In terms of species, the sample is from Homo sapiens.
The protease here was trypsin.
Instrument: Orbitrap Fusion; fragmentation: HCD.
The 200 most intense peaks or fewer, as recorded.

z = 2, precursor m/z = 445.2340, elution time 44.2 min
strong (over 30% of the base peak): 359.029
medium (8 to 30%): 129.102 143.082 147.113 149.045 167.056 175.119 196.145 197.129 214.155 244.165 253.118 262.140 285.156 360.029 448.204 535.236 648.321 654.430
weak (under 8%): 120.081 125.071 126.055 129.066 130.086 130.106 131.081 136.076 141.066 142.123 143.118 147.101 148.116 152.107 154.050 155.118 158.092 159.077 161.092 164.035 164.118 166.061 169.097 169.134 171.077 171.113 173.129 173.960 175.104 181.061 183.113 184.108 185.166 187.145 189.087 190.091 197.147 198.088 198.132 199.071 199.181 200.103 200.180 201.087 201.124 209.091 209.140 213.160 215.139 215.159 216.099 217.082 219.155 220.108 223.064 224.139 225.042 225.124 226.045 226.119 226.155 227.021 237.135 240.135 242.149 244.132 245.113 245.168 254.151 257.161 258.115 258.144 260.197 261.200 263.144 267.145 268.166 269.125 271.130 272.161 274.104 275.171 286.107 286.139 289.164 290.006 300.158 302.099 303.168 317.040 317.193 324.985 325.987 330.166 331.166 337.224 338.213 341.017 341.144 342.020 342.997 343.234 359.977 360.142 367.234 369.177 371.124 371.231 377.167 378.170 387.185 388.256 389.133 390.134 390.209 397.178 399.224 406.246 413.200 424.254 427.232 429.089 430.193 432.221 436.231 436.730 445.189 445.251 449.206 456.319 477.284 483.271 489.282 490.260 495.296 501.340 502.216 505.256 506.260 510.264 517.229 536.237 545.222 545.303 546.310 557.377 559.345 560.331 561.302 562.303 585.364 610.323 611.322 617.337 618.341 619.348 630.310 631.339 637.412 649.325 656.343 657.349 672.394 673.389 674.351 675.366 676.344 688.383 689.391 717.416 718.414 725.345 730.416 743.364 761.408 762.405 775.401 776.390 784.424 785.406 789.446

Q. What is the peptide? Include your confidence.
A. QILSADDK
How sure: 0.99
Runners-up: none found

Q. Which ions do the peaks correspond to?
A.
m/z 129.102: y1-H2O
m/z 130.086: y1-NH3
m/z 130.106: y1-H2O iso1
m/z 147.113: y1
m/z 148.116: y1 iso1
m/z 214.155: a2
m/z 215.159: a2 iso1
m/z 224.139: b2-H2O
m/z 225.124: b2-NH3
m/z 242.149: b2
m/z 244.132: y2-H2O
m/z 245.113: y2-NH3
m/z 254.151: int LSA-H2O
m/z 262.140: y2
m/z 263.144: y2 iso1
m/z 272.161: int LSA
m/z 274.104: int SAD
m/z 302.099: int ADD
m/z 337.224: b3-H2O
m/z 360.142: y3-NH3
m/z 377.167: y3
m/z 378.170: y3 iso1
m/z 387.185: int LSAD
m/z 389.133: int SADD
m/z 390.134: int SADD iso1
m/z 424.254: b4-H2O
m/z 430.193: y4-H2O
m/z 436.231: precursor-H2O++
m/z 436.730: precursor-H2O++ iso1
m/z 448.204: y4
m/z 449.206: y4 iso1
m/z 495.296: b5-H2O
m/z 517.229: y5-H2O
m/z 535.236: y5
m/z 536.237: y5 iso1
m/z 610.323: b6-H2O
m/z 611.322: b6-H2O iso1
m/z 630.310: y6-H2O
m/z 648.321: y6
m/z 649.325: y6 iso1
m/z 725.345: b7-H2O
m/z 743.364: b7
m/z 761.408: y7

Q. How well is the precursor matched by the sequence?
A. -2.0 ppm, based on a calculated m/z of 445.2349.

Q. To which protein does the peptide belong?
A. Serine-threonine kinase receptor-associated protein (STRAP, Q9Y3F4), residues 157 to 164.

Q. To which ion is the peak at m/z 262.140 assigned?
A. m/z 262.140 represents y2, namely the last 2 residues (DK), charge 1+.

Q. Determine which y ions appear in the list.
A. y1, y2, y3, y4, y5, y6 and y7.